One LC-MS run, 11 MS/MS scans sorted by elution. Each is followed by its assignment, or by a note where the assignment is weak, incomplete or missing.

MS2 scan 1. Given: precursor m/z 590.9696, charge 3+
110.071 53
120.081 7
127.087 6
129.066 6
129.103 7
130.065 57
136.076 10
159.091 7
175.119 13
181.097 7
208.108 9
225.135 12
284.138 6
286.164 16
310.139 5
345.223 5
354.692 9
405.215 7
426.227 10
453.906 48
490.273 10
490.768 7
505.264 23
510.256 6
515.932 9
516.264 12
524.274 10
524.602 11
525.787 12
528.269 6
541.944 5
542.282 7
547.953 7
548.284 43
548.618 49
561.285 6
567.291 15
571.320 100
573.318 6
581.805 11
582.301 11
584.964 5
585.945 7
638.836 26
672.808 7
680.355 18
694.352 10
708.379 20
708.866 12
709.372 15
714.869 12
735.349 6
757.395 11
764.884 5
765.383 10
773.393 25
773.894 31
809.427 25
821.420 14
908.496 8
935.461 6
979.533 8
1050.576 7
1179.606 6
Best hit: AGPWT[Dehydrated]PEAAVTHPEAVR, very likely, 90%
Elemental formula: C80H119N23O23; Calculated mass: 1769.8849 Da; Explained intensity: 60%; Stretches of unproven order: P13-E14, A15-V16
Fragment assignments: {"Imm-H": 110.071, "b2": 129.066, "Imm-W": 159.091, "y1": 175.119, "internal T[Dehydrated]P": 181.097, "b3-18": 208.108, "internal PW": 284.138, "y5^2": 286.164, "internal T[Dehydrated]PE": 310.139, "y3": 345.223, "y6^2": 354.692, "y7^2": 405.215, "y9^2": 490.273, "y14^3": 515.932, "y14^3+i": 516.264, "y10^2": 525.787, "y15^3": 548.284, "y15^3+i": 548.618, "y16^3": 567.291, "y5": 571.320, "p-18^3": 584.964, "y12^2": 638.836, "y13^2": 680.355, "y6": 708.379, "y14-17^2": 764.884, "y14^2": 773.393, "y14^2+i": 773.894, "y7": 809.427, "y8": 908.496, "y9": 979.533, "y10": 1050.576, "y11": 1179.606}

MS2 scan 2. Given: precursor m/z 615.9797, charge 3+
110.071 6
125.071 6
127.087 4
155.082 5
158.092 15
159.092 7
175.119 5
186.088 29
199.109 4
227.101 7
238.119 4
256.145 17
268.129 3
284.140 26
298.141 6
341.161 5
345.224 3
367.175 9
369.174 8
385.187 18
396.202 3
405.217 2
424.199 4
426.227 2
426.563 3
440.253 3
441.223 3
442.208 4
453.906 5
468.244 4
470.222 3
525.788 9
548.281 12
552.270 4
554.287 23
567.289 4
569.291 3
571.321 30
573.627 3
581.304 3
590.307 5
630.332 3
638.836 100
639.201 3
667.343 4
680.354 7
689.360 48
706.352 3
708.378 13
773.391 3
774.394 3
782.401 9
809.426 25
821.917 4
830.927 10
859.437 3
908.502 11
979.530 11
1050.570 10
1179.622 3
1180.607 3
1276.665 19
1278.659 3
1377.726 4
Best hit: [Carbamidomethyl]-AGPWTPEAAVTHPEAVR, very likely, 85%; anything else, long shot, 15%
Elemental formula: C82H124N24O25; Calculated mass: 1844.9169 Da; Explained intensity: 86%; Stretches of unproven order: P13-E14, A15-V16
Fragment assignments: {"Imm-H": 110.071, "internal GP-28": 127.087, "internal GP": 155.082, "a2": 158.092, "Imm-W": 159.092, "y1": 175.119, "b2": 186.088, "internal TP": 199.109, "internal PE": 227.101, "internal PW-28": 256.145, "internal PW": 284.140, "internal PEA": 298.141, "internal GPW": 341.161, "y3": 345.224, "internal PWT-18": 367.175, "internal PEAA": 369.174, "internal PWT": 385.187, "y7^2": 405.217, "internal GPWT": 442.208, "internal PEAAV": 468.244, "y10^2": 525.788, "y15^3": 554.287, "internal PEAAVT": 569.291, "y5": 571.321, "y11-18^2": 581.304, "y11^2": 590.307, "y12^2": 638.836, "y13-18^2": 680.354, "y13^2": 689.360, "y6": 708.378, "y14-18^2": 773.391, "y14^2": 782.401, "y7": 809.426, "y15-18^2": 821.917, "y15^2": 830.927, "y16^2": 859.437, "y8": 908.502, "y9": 979.530, "y10": 1050.570, "y11": 1179.622, "y12": 1276.665}

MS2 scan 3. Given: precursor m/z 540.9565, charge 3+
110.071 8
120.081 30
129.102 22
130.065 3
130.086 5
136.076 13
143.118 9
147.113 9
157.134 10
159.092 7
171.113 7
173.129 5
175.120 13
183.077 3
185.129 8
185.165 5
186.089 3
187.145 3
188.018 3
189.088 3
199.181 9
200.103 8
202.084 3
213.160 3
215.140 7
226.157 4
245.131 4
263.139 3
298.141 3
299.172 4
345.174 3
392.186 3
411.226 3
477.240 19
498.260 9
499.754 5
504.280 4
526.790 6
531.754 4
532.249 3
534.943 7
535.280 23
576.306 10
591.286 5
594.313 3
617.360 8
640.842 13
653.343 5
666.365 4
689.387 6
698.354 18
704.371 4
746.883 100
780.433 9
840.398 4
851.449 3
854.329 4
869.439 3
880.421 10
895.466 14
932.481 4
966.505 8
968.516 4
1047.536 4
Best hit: KPDIDEIVLVGGSTR, carrying a sodium ion in place of a proton (+21.982 Da) at an undetermined site, very likely, 90%
Fragment assignments: {"y1": 175.120, "internal IV-28": 185.165, "internal ST": 189.088, "internal GGS": 202.084, "internal IV": 213.160, "b2": 226.157, "y5": 477.240, "y14^3": 498.260, "y10^2": 526.790, "p-18^3": 534.943, "p-17^3": 535.280, "y6": 576.306, "y12^2": 640.842, "y7": 689.387, "y13^2": 698.354, "y14^2": 746.883, "b8": 932.481}

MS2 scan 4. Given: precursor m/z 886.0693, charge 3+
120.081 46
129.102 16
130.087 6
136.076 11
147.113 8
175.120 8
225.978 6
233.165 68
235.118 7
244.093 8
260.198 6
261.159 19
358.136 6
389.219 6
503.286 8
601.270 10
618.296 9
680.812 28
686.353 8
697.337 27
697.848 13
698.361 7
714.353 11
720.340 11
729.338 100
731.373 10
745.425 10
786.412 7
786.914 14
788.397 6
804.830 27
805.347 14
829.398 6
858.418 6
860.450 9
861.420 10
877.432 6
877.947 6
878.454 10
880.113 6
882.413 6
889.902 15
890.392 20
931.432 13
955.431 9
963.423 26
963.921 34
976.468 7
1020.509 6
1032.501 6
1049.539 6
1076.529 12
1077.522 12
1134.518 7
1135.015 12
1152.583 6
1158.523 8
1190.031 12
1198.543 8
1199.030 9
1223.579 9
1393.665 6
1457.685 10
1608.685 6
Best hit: FIQDNIFGIC[Trioxidation]PHM[Oxidation]TDDNKDQLK, very likely, 90%
Elemental formula: C113H174N30O40S2; Calculated mass: 2655.1945 Da; Explained intensity: 73%; Stretches of unproven order: F1-I2, D4-N5, G8-I9, T14-D15, N17-K18, D19-Q20
Fragment assignments: {"Imm-F": 120.081, "y1-18": 129.102, "y1-17": 130.087, "y1": 147.113, "a2": 233.165, "internal QD": 244.093, "y2": 260.198, "b2": 261.159, "internal QDN": 358.136, "b3": 389.219, "y4": 503.286, "b5-17": 601.270, "b5": 618.296, "y11^2": 680.812, "b6-17": 714.353, "y12-18^2": 720.340, "y12^2": 729.338, "b6": 731.373, "y6": 745.425, "y13^2": 804.830, "y7": 860.450, "b7-17": 861.420, "b7": 878.454, "y15^2": 889.902, "b15-17^2": 890.392, "y16-64^2": 931.432, "y16^2": 963.423, "y16^2+i": 963.921, "y9": 1076.529, "y19^2": 1134.518, "y19^2+i": 1135.015, "y20-17^2": 1190.031, "y20^2": 1198.543, "b20^2": 1199.030, "y10": 1223.579, "y12": 1457.685, "y13": 1608.685}

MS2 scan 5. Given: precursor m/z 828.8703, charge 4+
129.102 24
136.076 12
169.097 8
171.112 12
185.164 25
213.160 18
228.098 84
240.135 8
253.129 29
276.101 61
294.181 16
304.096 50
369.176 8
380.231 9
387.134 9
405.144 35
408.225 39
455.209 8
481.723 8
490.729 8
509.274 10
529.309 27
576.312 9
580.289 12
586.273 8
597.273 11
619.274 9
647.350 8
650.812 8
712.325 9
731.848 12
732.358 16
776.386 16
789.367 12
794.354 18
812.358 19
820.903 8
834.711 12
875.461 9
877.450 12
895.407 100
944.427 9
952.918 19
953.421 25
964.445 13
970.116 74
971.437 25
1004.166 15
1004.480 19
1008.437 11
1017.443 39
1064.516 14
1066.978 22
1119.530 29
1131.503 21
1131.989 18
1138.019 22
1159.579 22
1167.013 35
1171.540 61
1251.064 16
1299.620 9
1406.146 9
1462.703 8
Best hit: [Carbamidomethyl]-DMTPPVNPAAEVEDPDDYKPEDWDERPK, toss-up, 50%; D[Carbamidomethyl]MTPPVNPAAEVEDPDDYKPEDWDERPK, long shot, 15%; DM[Carbamidomethyl]TPPVNPAAEVEDPDDYKPEDWDERPK, long shot, 5%; anything else, long shot, 30%
Fragment assignments (first sequence): {"y1-18": 129.102, "Imm-Y": 136.076, "internal PA": 169.097, "internal PAA": 240.135, "a2": 276.101, "internal PPV": 294.181, "b2": 304.096, "internal PAAE": 369.176, "b3-18": 387.134, "b3": 405.144, "internal PPVN": 408.225, "y4": 529.309, "internal PPVNPA": 576.312, "y9^2": 586.273, "y14^3": 597.273, "internal PDDYK": 619.274, "y11^2": 731.848, "y12^2": 789.367, "b7-18": 794.354, "b7": 812.358, "y14^2": 895.407, "y15^2": 952.918, "y15^2+i": 953.421, "y25^3": 970.116, "y16-18^2": 1008.437, "y16^2": 1017.443, "y17^2": 1066.978, "y18^2": 1131.503, "y19^2": 1167.013, "y9": 1171.540, "y21^2": 1251.064, "y10": 1299.620, "y24^2": 1406.146, "y11": 1462.703}

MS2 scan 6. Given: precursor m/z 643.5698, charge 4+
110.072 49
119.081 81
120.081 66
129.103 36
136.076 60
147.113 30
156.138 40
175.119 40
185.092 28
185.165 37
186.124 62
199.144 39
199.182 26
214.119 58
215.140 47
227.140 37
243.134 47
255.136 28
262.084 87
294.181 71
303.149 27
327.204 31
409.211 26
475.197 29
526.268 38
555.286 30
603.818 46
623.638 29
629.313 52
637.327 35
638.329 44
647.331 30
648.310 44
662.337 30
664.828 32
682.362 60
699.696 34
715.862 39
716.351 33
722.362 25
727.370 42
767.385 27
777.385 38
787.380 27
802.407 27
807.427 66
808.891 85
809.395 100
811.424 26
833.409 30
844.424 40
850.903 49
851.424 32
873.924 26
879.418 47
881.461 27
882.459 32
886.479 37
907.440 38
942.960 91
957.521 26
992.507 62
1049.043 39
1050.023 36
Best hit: TC[Carbamidomethyl]NVLVALEQQSPDIAQGVHVDR and a sodium ion in place of a proton (+21.982 Da), position not fixed by the fragments, very likely, 90%
Fragment assignments: {"Imm-H": 110.072, "y1": 175.119, "b2": 262.084, "internal NVL": 327.204, "b4": 475.197, "y4": 526.268, "y10^2": 555.286, "y11^2": 603.818, "y12-18^2": 638.329, "y12^2": 647.331, "y6": 682.362, "y19^3": 699.696, "y15^2": 850.903, "y8": 881.461, "y16^2": 907.440, "y17^2": 942.960, "y18^2": 992.507, "y19^2": 1049.043}

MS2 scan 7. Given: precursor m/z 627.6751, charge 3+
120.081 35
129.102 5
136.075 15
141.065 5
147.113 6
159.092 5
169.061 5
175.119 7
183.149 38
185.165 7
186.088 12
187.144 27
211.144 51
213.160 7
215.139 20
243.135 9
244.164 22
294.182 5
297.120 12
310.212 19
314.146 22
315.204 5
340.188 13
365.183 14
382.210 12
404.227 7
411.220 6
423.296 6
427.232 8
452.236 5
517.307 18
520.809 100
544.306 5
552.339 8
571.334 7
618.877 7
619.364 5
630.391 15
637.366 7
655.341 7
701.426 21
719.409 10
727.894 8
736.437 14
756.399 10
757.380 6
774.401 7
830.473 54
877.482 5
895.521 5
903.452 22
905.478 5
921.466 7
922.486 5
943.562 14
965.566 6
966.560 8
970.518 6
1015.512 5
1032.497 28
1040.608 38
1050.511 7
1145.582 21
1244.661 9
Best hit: unassigned

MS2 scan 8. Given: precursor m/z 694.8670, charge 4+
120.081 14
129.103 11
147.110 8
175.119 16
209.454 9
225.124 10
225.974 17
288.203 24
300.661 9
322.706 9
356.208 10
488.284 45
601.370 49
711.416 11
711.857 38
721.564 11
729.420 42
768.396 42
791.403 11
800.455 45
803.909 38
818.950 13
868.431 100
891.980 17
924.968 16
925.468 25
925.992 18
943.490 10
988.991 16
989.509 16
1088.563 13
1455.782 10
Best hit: unknown

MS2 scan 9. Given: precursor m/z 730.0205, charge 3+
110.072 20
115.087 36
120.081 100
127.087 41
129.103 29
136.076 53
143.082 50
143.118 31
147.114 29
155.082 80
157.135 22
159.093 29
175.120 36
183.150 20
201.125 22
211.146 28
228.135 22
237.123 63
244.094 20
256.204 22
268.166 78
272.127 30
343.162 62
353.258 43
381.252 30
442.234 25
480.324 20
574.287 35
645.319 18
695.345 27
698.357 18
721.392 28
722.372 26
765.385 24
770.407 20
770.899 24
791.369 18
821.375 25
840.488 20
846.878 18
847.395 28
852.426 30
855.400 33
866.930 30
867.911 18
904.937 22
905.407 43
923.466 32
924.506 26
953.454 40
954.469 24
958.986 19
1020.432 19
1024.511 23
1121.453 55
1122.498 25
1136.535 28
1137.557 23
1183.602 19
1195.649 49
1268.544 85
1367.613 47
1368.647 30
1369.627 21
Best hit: AAEAIDDIPFAVTSDDAVFAK + a sodium ion in place of a proton (+21.982 Da) (site open), very likely, 90%
Fragment assignments: {"a2": 115.087, "Imm-F": 120.081, "y1-18": 129.103, "b2": 143.082, "y1": 147.114, "y2-17": 201.125, "y5^2": 268.166, "b3": 272.127, "b4": 343.162, "y7": 765.385, "b8": 821.375, "y8": 852.426, "y16^2": 866.930, "y17^2": 923.466, "y9": 953.454, "y18^2": 958.986, "b11": 1136.535}

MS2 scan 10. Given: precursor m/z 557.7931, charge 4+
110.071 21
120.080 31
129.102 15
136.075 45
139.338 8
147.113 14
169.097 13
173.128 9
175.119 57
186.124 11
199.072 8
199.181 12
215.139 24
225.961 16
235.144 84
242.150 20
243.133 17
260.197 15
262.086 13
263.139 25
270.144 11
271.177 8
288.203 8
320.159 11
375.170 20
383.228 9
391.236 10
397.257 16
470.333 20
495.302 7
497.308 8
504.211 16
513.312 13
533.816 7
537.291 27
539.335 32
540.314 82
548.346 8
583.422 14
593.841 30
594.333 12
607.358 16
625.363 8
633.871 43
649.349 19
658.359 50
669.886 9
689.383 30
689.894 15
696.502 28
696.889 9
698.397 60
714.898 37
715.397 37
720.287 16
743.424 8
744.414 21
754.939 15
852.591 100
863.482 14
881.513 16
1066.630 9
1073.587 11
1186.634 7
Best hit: M[Oxidation]NLESEIESLK[Carbamidomethyl]EELIHLK, likely, 70%; anything else, long shot, 30%
Fragment assignments: {"Imm-H": 110.071, "y1-18": 129.102, "y1": 147.113, "y2": 260.197, "b2": 262.086, "b3": 375.170, "y3": 397.257, "b4": 504.211, "y8^2": 533.816, "y10-17^2": 625.363, "y10^2": 633.871, "y11^2": 698.397, "b6": 720.287, "y12^2": 754.939, "y7": 881.513, "y8": 1066.630}

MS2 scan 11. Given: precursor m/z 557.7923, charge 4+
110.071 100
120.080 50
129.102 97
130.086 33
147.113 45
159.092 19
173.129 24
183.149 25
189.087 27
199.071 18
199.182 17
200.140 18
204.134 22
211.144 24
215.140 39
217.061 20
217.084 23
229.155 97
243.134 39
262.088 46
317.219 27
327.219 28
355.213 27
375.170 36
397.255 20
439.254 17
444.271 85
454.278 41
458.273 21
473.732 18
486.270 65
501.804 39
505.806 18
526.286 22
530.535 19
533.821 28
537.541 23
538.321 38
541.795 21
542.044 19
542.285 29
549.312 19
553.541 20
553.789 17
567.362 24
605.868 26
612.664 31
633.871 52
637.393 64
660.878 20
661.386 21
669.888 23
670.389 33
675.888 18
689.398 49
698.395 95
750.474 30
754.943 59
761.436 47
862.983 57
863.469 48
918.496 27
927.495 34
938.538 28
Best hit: M[Oxidation]NLESEIESLKEELIH[Carbamidomethyl]LK, toss-up, 60%; anything else, toss-up, 40%
Fragment assignments: {"Imm-H": 110.071, "y1-18": 129.102, "y1-17": 130.086, "y1": 147.113, "b2": 262.088, "b3": 375.170, "y3": 454.278, "y8^2": 533.821, "p-64^4": 541.795, "p-64^4+i": 542.044, "p-17^4": 553.541, "p-17^4+i": 553.789, "y4": 567.362, "y10^2": 633.871, "y11-18^2": 689.398, "y11^2": 698.395, "y12^2": 754.943, "y14^2": 862.983, "y15-18^2": 918.496, "y15^2": 927.495, "y7": 938.538}

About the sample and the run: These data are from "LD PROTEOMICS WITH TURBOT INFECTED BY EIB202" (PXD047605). Sample origin: Scophthalmus maximus. The sample: material: liver lipid droplets; time: 48 hours post-injection; treatment: PBS injection (control). Enzymatic digestion was performed using trypsin. Fragmentation was carried out by HCD, with Q Exactive HF as the instrument.